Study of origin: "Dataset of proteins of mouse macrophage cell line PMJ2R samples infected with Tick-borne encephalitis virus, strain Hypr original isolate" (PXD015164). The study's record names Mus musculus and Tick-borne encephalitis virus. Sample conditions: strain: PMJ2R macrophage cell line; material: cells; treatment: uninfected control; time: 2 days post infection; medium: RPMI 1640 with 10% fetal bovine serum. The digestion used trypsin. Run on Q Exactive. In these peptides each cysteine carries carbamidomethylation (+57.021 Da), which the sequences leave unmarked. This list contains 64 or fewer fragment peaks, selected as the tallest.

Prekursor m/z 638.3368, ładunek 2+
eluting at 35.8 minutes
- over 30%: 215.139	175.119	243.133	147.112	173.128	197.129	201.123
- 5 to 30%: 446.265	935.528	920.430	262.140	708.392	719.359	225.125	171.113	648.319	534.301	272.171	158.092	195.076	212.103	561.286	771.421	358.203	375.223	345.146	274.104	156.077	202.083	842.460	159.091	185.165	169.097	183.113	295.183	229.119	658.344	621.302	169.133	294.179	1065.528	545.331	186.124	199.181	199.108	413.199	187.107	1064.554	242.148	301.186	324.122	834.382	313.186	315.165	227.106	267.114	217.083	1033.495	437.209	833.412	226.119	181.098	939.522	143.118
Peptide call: NPEGGLYVAVTR (prob. 99%)
PTMs: none
Chemical formula: C56H90N16O18
Calculated mass: 1274.6619 Da
Precursor error: -2.2 ppm
Protein: NADPH oxidase 2 (Cybb, Q61093)
Taxon: Mus musculus
Observed mass: 1274.659 Da
Residues whose order the peaks leave open: N1-P2, E3-L6, A9-T11
Peak labels: 158.092: y1-NH3+, 175.119: y1+, 195.076: b2-NH3+, 212.103: b2+, 358.203: y3-NH3+, 446.265: y4+, 545.331: y5+, 708.392: y6+, 1064.554: y10+